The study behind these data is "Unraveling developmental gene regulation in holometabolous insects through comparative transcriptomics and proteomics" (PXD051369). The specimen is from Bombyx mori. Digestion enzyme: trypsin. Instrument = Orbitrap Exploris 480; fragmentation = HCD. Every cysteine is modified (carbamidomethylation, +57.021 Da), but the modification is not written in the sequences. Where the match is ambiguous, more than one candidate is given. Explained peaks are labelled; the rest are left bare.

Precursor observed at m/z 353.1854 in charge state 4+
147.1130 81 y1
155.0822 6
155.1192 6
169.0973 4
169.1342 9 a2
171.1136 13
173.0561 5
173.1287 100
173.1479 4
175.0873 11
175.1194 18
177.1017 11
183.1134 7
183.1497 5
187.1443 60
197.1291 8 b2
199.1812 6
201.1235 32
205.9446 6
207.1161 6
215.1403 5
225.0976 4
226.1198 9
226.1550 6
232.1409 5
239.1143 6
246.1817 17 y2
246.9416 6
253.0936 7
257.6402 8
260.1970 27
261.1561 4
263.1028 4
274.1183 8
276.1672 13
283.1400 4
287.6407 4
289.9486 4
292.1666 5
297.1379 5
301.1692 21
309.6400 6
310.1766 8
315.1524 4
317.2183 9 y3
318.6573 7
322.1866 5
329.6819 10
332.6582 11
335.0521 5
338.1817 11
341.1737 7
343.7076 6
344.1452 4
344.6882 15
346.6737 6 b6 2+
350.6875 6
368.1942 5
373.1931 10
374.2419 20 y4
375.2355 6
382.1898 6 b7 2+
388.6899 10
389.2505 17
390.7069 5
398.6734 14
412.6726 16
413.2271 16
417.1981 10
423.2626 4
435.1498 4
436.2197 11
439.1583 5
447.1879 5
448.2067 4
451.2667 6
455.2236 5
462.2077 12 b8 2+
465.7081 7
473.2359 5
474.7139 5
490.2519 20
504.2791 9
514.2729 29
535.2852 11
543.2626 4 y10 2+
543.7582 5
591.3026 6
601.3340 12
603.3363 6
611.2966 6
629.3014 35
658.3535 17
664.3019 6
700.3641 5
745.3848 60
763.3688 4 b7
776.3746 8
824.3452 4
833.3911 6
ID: VPKN[Deamidated]DHACLGAVK
Posterior probability: 0.95
Theoretical neutral mass: 1408.7133 Da; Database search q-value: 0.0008; Neutral mass: 1408.712 Da; Order not fixed by the main ion series: V1-P2, N4-H6